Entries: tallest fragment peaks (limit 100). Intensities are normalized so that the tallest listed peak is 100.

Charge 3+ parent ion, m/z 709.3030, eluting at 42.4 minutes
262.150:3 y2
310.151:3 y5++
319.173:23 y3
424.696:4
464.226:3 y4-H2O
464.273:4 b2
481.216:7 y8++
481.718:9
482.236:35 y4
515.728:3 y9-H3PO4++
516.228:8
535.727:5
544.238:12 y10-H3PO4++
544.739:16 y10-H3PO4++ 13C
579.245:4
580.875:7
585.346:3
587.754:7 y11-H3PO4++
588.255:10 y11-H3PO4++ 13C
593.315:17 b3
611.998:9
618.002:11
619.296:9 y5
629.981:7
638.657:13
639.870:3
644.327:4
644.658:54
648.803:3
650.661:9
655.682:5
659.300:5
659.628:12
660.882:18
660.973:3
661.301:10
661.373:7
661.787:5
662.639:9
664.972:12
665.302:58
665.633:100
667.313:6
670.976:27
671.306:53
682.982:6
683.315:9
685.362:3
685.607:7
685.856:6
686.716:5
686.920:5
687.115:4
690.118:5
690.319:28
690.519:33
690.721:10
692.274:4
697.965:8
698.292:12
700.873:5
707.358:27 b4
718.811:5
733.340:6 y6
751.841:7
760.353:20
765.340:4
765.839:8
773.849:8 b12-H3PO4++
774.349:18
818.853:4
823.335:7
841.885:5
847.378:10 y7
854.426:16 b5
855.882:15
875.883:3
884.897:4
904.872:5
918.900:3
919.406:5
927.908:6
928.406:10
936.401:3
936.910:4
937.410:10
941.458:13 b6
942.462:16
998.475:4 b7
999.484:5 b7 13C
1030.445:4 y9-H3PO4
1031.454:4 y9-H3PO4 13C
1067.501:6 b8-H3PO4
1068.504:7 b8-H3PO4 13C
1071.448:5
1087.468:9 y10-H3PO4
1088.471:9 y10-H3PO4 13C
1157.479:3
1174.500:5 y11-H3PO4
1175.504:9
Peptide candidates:
* [TMT6plex]-YAENFSGS[Phospho]NNNHYGSR (99%)
Mods: a TMT 6/10/11-plex tag on the N-terminus and phosphorylation on S8
Molecular formula: C84[13C]4H126N26[15N]O33P
Mass error: +0.9 ppm
Intensity explained: 26%
Backbone bonds with an ion: 13 of 15
From protein: Structural maintenance of chromosomes protein 1, putative (PF3D7_1130700, Q8II57)
Organism: Plasmodium falciparum
Observed mass: 2124.887 Da

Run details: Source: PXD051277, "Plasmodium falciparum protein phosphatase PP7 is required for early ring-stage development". The sample material stems from Plasmodium falciparum 3D7. The sample: strain: 3D7 DiCre PP7-HA:loxP; material: schizonts (saponin-lysed parasite pellet); medium: RPMI 1640 with Albumax II in human erythrocytes; extract: SMOAC phosphopeptide enrichment, basic reversed-phase fractionation; tmt channels: vehicle (DMSO) vs rapamycin-induced PP7 disruption, 5 each; fraction: fraction 4. The proteins were cleaved with trypsin. The measurements used Orbitrap Eclipse as the mass spectrometer and CID for fragmentation.